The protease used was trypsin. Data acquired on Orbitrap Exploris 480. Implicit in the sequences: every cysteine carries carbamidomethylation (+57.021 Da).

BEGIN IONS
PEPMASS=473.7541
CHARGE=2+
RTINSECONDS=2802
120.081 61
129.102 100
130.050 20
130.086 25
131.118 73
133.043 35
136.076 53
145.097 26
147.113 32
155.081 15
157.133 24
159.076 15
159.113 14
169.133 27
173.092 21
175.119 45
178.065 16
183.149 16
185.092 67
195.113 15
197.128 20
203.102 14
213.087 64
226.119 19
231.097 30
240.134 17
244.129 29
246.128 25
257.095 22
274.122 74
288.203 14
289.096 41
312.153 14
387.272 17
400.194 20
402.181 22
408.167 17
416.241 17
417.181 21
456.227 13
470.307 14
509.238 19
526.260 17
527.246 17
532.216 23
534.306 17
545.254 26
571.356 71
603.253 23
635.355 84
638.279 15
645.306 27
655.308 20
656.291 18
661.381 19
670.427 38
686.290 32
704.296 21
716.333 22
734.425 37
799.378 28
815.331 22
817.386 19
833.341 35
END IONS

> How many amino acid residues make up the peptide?
Residue count: 8.

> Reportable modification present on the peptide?
Yes, namely oxidation on M5.

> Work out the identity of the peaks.
y1 +R: 175.119
y2 +L: 288.203
y3 +V: 387.272
y4 +M[Oxidation]: 534.306
y5 +T: 635.355
y6 +V: 734.425
y7^2 +P: 416.241
b2 +DP: 213.087
b3 +V: 312.153
y4-64: 470.307
y5-64: 571.356
y6-64: 670.427
a2: 185.092

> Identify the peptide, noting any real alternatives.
{"DPVTM[Oxidation]VLR": "99%"}

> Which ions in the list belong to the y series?
y1, y2, y3, y4, y5, y6 and y7.

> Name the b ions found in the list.
b2 and b3.

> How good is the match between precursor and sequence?
Against the calculated m/z of 473.7550, the error is -1.8 ppm.

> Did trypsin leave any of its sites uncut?
The peptide contains none.